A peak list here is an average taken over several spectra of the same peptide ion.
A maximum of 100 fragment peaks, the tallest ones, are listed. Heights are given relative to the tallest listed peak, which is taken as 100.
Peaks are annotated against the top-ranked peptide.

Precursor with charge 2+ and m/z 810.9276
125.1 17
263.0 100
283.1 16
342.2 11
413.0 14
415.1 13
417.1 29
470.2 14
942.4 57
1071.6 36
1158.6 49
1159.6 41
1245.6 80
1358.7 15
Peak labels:
* 417.1 = y3
* 415.1 = y7++
* 942.4 = y8
* 1071.6 = y9
* 1158.6 = y10
* 1245.6 = y11
* 1358.7 = y12
* 263.0 = b2
* 1159.6 = y10 iso1
Peptide: DFLSSELAEVLLER
Conf.: 0.99
Elemental formula: C72H117N17O25
Calculated monoisotopic mass: 1619.8407 Da
Bond coverage: 7 of 13
Protein match: CRM-domain containing factor CFM3, chloroplastic/mitochondrial (CFM3, A7XN92)
Position in protein: 460-473
Organism: Zea mays
Stretches of unproven order: D1-F2, A8-L11, L12-R14

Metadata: Sample: Zea mays. Fragmentation used: HCD. MS2 resolution: low (0.5 m/z tolerance).